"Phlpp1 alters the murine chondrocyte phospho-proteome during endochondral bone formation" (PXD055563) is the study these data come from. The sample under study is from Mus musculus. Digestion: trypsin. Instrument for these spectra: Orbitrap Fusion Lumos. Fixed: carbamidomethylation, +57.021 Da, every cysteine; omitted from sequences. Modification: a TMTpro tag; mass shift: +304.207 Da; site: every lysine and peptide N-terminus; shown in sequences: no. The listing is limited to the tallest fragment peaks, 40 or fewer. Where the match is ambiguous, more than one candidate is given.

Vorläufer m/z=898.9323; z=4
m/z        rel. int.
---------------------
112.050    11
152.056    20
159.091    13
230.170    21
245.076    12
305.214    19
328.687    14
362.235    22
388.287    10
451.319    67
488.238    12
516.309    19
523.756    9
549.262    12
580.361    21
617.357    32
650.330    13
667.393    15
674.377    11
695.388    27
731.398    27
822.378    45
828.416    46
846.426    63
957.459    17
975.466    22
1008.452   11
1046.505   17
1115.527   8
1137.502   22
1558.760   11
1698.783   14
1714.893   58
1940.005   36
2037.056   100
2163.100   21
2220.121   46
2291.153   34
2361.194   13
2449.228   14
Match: GPGTGGDEASAAGGS[Phospho]PPQPPRLEYYESEK
Chance of being right: 90%
Alternative assignments: GPGTGGDEAS[Phospho]AAGGSPPQPPRLEYYESEK (prob. 10%)
PTMs: phosphorylation on S15; Formula: C140[13C]14H237N36[15N]4O56P; Precursor mass error: -0.4 ppm; Share of listed intensity explained: 72%; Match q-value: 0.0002; From protein: Insulin receptor substrate 2 (Irs2, P81122); Position in protein: 52-80; Species: Mus musculus; Precursor neutral mass: 3591.700 Da
Identified fragments, assuming the first: 245.076 DE internal, 305.214 cleaved tag, 362.235 b1, 451.319 y1, 516.309 b3, 580.361 y2, 617.357 b4, 667.393 y3, 674.377 b5, 731.398 b6, 828.416 b7-H2O, 846.426 b7, 957.459 b8-H2O, 975.466 b8, 1046.505 b9, 1115.527 b10-H2O, 1714.893 y11, 1940.005 y13, 2037.056 y14, 2163.100 y16-H3PO4, 2220.121 y17-H3PO4, 2291.153 y18-H3PO4, 2449.228 y20-H3PO4